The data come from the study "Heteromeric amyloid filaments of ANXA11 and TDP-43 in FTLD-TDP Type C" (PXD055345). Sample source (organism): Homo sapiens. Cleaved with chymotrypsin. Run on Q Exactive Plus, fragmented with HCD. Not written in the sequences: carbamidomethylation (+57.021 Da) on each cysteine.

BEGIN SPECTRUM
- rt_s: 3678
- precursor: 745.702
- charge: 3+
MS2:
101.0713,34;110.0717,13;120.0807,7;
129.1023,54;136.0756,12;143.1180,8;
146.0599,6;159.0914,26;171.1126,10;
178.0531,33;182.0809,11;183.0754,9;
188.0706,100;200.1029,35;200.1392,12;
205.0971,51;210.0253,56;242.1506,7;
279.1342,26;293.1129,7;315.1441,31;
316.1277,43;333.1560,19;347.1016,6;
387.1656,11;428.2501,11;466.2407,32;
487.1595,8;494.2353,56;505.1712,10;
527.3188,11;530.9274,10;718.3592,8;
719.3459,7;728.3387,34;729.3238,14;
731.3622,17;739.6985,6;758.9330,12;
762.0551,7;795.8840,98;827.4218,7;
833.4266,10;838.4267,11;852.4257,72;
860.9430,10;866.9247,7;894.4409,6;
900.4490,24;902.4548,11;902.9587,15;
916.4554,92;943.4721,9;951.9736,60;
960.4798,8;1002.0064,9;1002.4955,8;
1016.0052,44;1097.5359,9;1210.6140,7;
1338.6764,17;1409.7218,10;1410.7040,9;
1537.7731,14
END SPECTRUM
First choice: VAEGHPGASQASARAAELQAQW
How sure: 0.90
Mods: none
Elemental formula: C95H147N31O32
Calculated monoisotopic mass: 2234.0828 Da
Share of listed intensity explained: 54%
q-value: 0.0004
Protein: Spectrin beta chain, non-erythrocytic 2 (SPTBN2, O15020)
Position in protein: 708-729
Organism: Homo sapiens
Precursor neutral mass: 2234.084 Da
Peak labels: 101.0713 imm. Q, 110.0717 imm. H, 143.1180 a2, 159.0914 imm. W, 171.1126 b2, 200.1029 internal QA, 205.0971 y1, 242.1506 internal LQ, 315.1441 y2-H2O, 316.1277 y2-NH3, 333.1560 y2, 387.1656 y3-NH3, 466.2407 a5, 494.2353 b5, 719.3459 b8, 731.3622 b16^2+, 739.6985 precursor-H2O^3+, 795.8840 b17^2+, 852.4257 b18^2+, 916.4554 y8, 951.9736 b20^2+, 1016.0052 b21^2+